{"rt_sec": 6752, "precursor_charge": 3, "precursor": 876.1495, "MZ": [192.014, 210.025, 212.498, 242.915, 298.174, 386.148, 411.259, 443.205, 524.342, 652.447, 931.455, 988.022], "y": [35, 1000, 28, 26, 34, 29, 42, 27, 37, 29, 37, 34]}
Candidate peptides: {"KLPLSLIGKEPSFAARPC[Carbamidomethyl]LNC[Carbamidomethyl]VR": "60%"}
Fragment annotation: y16++ 931.455, y17++ +I 988.022, b6 652.447

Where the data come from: Organisms in this study: Leishmania tarentolae and Trypanosoma cruzi cruzi. Peptides were produced with trypsin as the protease. Mass spectrometer used: Q Exactive.